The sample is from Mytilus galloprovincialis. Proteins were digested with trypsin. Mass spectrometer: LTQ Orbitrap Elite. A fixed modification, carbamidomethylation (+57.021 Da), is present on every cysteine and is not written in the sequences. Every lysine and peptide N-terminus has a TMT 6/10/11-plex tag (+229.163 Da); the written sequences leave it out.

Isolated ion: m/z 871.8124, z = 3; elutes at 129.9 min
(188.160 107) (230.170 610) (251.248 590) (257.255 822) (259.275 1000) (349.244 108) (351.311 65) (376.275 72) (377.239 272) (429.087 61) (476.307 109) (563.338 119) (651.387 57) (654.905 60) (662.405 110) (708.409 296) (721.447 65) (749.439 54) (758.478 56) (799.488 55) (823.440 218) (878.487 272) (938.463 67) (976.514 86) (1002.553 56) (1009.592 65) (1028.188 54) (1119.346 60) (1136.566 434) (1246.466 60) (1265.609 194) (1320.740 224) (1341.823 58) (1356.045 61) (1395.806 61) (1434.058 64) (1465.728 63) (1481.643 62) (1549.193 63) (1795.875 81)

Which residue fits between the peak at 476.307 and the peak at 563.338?
A residue mass of 87.032, that of serine (S), matches the observed gap of 87.031.

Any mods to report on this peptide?
Modifications to report: none.

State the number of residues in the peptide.
Number of residues: 18.

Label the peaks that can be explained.
230.170 (intact tag) | 349.244 (a1) | 376.275 (y1) | 377.239 (b1) | 476.307 (b2) | 563.338 (b3) | 651.387 (y4) | 662.405 (b4) | 708.409 (y5) | 721.447 (a5) | 749.439 (b5) | 823.440 (y6) | 878.487 (b6) | 938.463 (y7) | 976.514 (y14^2) | 1136.566 (y9) | 1265.609 (y10)

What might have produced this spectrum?
FVSVSELKEPTDDGSTSK, almost certain

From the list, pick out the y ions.
y1, y4, y5, y6, y7, y9, y10 and y14.

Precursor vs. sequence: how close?
Calc. m/z 871.8124, error 0.0 ppm.

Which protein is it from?
Rab GDP dissociation inhibitor (MGAL_10B006587, A0A8B6BG90), residues 379 to 396.